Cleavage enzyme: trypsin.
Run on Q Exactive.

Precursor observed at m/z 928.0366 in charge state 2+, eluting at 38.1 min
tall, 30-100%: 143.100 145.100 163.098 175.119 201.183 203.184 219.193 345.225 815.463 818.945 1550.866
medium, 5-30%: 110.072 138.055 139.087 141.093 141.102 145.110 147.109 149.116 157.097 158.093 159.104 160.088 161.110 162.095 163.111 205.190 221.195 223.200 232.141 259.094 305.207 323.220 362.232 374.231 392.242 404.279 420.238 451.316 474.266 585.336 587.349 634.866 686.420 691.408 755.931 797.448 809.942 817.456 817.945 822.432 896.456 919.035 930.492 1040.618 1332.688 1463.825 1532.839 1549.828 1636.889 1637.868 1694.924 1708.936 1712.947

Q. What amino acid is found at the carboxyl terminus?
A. R, that is, arginine.

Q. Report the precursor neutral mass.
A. Computed: 1854.059 Da. Method: (m/z − 1.00728) × 2.

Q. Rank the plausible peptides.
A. (+304.21)-STK(+304.21)DEVIEAVR, probability 0.99

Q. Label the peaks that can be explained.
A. y1-NH3 at 158.093; y1 at 175.119; y3 at 345.225; b1 at 392.242; y4 at 474.266; b5 2+ at 585.336; y5 at 587.349; b6 2+ at 634.866; y6 at 686.420; b7 2+ at 691.408; b8 2+ at 755.931; y7-H2O at 797.448; y7 at 815.463; prec-H2O 2+ at 919.035; y8 at 930.492; b4 at 1040.618; y10 at 1463.825

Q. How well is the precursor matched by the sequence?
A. The m/z calculates to 928.0409, so the error is -4.6 ppm.

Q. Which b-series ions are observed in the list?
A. b1, b4, b5, b6, b7 and b8.

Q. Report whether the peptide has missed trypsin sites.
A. Total missed: 1 (after K3).